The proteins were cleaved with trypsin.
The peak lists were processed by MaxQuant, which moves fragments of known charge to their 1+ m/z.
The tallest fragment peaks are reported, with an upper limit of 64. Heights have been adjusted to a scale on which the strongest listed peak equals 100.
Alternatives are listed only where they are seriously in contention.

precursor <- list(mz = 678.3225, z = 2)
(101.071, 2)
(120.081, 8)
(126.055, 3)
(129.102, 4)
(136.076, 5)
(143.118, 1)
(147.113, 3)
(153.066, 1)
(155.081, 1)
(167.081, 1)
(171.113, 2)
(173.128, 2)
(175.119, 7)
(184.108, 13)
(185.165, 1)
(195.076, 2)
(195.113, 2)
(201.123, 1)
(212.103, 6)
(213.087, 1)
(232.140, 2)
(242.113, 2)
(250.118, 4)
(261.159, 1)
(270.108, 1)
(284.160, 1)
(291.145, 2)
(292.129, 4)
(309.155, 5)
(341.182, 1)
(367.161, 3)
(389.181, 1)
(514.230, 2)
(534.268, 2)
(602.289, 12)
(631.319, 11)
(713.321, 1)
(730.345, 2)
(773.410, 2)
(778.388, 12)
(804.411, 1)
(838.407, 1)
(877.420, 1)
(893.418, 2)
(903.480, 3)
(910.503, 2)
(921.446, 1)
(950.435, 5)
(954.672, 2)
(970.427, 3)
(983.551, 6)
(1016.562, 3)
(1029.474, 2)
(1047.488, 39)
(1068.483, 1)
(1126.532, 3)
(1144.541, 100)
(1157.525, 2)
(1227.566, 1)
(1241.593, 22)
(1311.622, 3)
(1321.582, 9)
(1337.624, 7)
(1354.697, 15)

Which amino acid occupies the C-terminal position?
R = arginine.

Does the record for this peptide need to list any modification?
No.

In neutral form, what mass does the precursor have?
1354.630 Da, where the mass equals 2 times (m/z − 1.00728).

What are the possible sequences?
NPPPGDFPPFDR
Assignment confidence: 0.99

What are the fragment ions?
immonium F (120.081) | internal-PG (155.081) | y1 (175.119) | a2 (184.108) | b2-17 (195.076) | internal-PP (195.113) | b2 (212.103) | internal-PGD (270.108) | b3-18 (291.145) | b3-17 (292.129) | b3 (309.155) | internal-PPGD (367.161) | b4-17 (389.181) | internal-PPGDF (514.230) | y4 (534.268) | y5 (631.319) | y6 (778.388) | y7 (893.418) | y8 (950.435) | y9-18 (1029.474) | y9 (1047.488) | y10-18 (1126.532) | y10 (1144.541) | y11 (1241.593)